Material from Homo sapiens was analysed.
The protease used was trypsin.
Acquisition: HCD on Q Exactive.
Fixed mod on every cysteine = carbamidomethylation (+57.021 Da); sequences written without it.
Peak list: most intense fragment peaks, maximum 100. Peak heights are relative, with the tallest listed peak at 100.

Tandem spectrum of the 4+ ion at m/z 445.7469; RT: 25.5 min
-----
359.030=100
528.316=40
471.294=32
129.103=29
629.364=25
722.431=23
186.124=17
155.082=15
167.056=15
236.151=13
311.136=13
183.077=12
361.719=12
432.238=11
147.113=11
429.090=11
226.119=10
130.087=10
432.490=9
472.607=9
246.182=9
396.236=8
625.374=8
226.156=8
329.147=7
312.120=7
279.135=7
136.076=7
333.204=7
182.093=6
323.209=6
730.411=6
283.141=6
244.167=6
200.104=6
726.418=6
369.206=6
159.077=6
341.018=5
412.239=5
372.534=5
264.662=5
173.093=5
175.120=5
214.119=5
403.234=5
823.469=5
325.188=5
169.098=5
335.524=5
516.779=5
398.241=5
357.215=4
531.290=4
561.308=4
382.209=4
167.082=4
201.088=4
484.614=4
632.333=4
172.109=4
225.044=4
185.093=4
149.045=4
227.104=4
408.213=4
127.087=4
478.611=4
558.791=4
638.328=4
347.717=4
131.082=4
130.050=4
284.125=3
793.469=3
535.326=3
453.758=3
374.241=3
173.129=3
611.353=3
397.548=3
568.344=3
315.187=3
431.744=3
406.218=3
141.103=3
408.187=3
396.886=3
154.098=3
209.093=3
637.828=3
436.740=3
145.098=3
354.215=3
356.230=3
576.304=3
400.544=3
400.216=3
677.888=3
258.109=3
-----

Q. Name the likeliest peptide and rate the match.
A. {"QAEPPKKEAATTGPQVK": "99%"}

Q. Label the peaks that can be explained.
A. 129.103 y1-H2O+, 130.087 y1-NH3+, 147.113 y1+, 172.109 a2+, 182.093 b2-H2O+, 183.077 b2-NH3+, 200.104 b2+, 236.151 y4++, 246.182 y2+, 264.662 y5++, 283.141 int(GPQ), 311.136 b3-H2O+, 312.120 b3-NH3+, 315.187 y6++, 323.209 int(PPK), 325.188 int(PQV), 329.147 b3+, 356.230 y3-H2O+, 357.215 y3-NH3+, 374.241 y3+, 382.209 int(GPQV), 408.187 b4-H2O+, 471.294 y4+, 484.614 y14+++, 516.779 b10-H2O++, 528.316 y5+, 576.304 b11++, 611.353 y6-H2O+, 629.364 y6+, 677.888 y13++, 726.418 y14++, 730.411 y7+

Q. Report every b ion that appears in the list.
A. b2, b3 and b11.